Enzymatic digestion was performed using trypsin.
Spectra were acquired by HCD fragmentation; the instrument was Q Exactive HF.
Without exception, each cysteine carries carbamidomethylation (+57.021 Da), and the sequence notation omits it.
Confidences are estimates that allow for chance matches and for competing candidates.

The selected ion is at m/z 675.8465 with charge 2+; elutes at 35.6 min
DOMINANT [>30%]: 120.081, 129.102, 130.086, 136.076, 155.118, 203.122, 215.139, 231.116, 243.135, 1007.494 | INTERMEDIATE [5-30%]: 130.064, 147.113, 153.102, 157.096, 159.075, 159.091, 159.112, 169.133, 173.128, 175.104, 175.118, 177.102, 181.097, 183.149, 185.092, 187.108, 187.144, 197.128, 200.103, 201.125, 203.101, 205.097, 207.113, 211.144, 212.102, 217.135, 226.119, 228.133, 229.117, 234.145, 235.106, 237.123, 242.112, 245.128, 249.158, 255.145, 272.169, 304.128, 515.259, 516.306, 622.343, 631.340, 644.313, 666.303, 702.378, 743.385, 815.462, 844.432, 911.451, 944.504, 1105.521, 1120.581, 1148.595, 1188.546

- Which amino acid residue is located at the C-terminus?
  Residue: arginine (R).

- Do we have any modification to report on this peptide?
  No modifications to list.

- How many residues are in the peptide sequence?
  It has 12 residues.

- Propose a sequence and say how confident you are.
    TTGFEIADEIVR (confident, 99%)

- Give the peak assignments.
  120.081 immonium F, 702.378 y6, 175.118 y1, 1148.595 y10, 815.462 y7, 944.504 y8, 242.112 b3-H2O, 203.101 b2, 185.092 b2-H2O, 631.340 y5

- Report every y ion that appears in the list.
  y1, y5, y6, y7, y8 and y10.

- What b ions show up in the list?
  b2.

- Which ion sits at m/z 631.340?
  m/z 631.340 = y5; the last 5 residues (DEIVR), charge 1+.

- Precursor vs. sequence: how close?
  Calc. m/z 675.8486, error -3.1 ppm.